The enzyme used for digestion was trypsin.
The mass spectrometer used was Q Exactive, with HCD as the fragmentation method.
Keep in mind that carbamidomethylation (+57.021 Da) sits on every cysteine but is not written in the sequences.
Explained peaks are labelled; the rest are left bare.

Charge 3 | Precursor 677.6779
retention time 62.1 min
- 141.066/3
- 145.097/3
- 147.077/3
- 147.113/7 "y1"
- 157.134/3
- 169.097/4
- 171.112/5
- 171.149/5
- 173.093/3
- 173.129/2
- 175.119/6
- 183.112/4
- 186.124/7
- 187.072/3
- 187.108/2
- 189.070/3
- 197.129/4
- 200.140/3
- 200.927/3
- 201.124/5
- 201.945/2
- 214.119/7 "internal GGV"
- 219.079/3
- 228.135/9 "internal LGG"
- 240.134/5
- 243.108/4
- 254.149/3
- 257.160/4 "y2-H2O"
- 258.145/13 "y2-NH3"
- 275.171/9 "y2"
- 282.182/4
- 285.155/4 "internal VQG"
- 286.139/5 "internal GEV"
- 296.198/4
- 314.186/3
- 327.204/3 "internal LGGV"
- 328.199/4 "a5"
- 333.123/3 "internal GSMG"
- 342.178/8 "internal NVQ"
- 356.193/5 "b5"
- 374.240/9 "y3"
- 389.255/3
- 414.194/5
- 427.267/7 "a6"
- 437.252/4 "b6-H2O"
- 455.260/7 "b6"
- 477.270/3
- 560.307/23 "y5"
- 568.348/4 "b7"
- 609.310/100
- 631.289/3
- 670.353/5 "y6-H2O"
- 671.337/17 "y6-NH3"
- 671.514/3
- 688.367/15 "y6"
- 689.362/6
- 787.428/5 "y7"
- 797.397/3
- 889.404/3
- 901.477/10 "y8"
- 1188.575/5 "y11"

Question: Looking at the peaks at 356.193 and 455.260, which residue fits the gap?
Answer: The residue mass of valine (V) is 99.068, which matches the gap of 99.067.

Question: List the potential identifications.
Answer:
1. GALGGVLGSMGTENVQGEVQK, probability 0.99

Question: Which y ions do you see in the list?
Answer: y1, y2, y3, y5, y6, y7, y8 and y11.

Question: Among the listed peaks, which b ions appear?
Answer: b5, b6 and b7.